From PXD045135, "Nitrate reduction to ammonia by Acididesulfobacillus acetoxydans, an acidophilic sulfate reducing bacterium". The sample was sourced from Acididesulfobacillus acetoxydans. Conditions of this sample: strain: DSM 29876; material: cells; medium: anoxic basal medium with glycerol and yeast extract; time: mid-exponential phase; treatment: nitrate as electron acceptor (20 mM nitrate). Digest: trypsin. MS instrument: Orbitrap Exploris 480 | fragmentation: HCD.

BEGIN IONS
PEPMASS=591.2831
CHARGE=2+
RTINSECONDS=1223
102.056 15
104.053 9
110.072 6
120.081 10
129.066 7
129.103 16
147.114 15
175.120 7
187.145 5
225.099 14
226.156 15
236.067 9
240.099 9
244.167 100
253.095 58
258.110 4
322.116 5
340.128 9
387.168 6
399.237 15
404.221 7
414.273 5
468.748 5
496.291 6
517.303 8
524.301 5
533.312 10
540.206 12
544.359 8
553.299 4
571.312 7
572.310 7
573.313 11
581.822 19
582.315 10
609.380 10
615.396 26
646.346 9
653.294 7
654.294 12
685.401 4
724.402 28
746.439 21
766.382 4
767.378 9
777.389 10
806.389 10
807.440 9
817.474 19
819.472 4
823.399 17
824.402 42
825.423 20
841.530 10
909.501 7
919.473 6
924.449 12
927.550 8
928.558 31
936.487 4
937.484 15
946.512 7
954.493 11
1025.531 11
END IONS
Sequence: EQFMELQEK
Confidence: highly likely
Modified residues: none
Error: +7.0 ppm
Backbone bonds with an ion: 6 of 8
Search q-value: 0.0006
Protein match: Uroporphyrinogen decarboxylase (DEACI_1975, A0A8S0W7Z3)
Residues: 140-148
Taxon: Acididesulfobacillus acetoxydans
Peak assignments: 147.114 (y1), 404.221 (y3), 517.303 (y4), 646.346 (y5), 777.389 (y6), 924.449 (y7), 258.110 (b2), 129.103 (y1-H2O), 240.099 (b2-H2O), 387.168 (b3-H2O), 102.056 (a1), 104.053 (immonium M), 120.081 (immonium F)
Apparently also in the isolation window: RIEPLDTEAMAQIRK, charge 3, m/z 590.99; its peaks: 399.237 (b3), 496.291 (b4), 544.359 (y4), 609.380 (b5), 615.396 (y5), 724.402 (b6), 746.439 (y6), 817.474 (y7), 954.493 (b8), 1025.531 (b9)